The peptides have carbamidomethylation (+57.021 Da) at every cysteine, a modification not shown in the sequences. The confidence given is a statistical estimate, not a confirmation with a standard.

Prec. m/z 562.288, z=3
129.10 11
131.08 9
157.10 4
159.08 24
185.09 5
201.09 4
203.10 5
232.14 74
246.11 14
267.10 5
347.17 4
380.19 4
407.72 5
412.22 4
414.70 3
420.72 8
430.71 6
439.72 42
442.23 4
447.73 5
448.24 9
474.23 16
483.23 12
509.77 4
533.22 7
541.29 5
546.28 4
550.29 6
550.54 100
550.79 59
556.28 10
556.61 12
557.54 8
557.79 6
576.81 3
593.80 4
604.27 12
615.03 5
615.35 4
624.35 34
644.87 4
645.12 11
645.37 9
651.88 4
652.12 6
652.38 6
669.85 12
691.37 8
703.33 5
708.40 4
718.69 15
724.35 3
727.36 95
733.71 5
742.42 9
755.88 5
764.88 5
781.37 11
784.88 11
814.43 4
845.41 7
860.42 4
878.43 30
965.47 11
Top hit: VNERNARAAVAGEDGR, secure, 99%
Modifications: none; Formula: C66H113N27O25; Theoretical neutral mass: 1683.8401 Da; Bonds covered: 9 of 15; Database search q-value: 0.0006; From protein: Heterogeneous nuclear ribonucleoproteins C1/C2 (HNRNPC, P07910); Observed mass: 1683.842 Da; Order taken from the database: V1-E3, N5-R7, G12-E13
Annotation: 232.14: y2+, 347.17: y3+, 604.27: y6+, 703.33: y7+, 845.41: y9+, 593.80: y12++, 448.24: y13+++, 420.72: b7++, 541.29: b10++, 576.81: b11++, 669.85: b13++, 727.36: b14++, 755.88: b15++, 414.70: y9-NH3++, 784.88: y15-NH3++, 412.22: b7-NH3++, 447.73: b8-NH3++, 556.28: p-H2O+++, 556.61: p-NH3+++

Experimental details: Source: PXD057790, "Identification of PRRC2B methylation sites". The analysed material came from Homo sapiens. Experimental condition: strain: HEK 293T; extract: chymotrypsin digest. Enzyme: chymotrypsin. Acquisition details: instrument Q Exactive, fragmentation HCD.